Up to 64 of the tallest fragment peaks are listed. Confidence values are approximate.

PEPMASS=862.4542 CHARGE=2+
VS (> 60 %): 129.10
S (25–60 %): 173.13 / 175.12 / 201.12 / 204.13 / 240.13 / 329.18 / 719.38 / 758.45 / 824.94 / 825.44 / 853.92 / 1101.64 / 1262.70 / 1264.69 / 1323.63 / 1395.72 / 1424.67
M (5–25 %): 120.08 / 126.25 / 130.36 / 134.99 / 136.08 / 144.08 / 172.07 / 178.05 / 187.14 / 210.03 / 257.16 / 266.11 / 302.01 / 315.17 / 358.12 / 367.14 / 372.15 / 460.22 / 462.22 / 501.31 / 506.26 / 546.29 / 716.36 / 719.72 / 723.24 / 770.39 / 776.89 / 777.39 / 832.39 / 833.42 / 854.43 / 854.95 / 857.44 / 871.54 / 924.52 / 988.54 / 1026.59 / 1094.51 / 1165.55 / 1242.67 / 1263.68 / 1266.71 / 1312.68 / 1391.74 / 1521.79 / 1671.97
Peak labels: 136.08 -> Imm-Y; 173.13 -> a2; 201.12 -> b2; 204.13 -> y2; 315.17 -> y3-H2O; 329.18 -> b3; 460.22 -> b4; 462.22 -> y4; 824.94 -> b13^2+; 825.44 -> b13^2+ 13C; 988.54 -> y8; 1101.64 -> y9; 1262.70 -> b10; 1264.69 -> y10; 1391.74 -> b11; 1395.72 -> y11
Leading candidate: SLQMYLERLKEEKG
Conf.: 99%
Mass error: -2.1 ppm | Source protein: Enoyl-CoA delta isomerase 1, mitochondrial (ECI1, P42126) | Location: 289-302 | Protein's organism: Homo sapiens

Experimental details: The study's record names Homo sapiens and Mus musculus. Cleavage enzyme: trypsin. For these measurements the instrument was Q Exactive.